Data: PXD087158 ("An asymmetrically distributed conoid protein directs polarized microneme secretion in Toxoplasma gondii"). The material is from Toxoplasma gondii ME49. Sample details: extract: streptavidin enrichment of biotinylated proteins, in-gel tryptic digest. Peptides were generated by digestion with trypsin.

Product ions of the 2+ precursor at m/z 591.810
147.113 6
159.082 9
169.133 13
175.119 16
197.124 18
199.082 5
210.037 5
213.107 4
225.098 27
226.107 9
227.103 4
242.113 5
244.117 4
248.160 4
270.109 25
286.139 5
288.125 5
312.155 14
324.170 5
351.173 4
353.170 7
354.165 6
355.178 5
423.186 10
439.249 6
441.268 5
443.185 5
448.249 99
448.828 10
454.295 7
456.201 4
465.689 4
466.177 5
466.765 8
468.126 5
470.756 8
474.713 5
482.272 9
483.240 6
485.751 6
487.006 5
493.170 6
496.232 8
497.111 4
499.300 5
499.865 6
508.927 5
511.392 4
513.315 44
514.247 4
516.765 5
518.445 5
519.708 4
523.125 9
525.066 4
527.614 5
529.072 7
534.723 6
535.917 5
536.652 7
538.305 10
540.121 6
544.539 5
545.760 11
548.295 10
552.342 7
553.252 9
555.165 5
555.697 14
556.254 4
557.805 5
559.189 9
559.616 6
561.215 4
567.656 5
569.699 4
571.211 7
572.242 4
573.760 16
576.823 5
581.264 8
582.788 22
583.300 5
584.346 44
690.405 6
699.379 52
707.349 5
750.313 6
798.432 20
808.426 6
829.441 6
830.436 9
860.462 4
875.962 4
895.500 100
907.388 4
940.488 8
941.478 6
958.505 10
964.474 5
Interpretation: ASEPVDAPIQR
Estimated confidence: high, 99%
Elemental formula: C50H83N15O18
Matched intensity: 40%
Bond coverage: 5 of 10
Protein match: Uncharacterized protein (TGME49_244470, S8GFE9)
Residues: 2577-2587
Taxon: Toxoplasma gondii
Residues whose order the peaks leave open: A1-E3, P4-V5, P8-Q10
Peak labels: 175.12 y1 | 227.10 internal EP | 270.11 b3-H2O | 286.14 internal VDA | 312.16 internal PVD | 439.25 y8-H2O^2 | 448.25 y8^2 | 513.32 y4 | 583.30 precursor-NH3^2 | 584.35 y5 | 699.38 y6 | 895.50 y8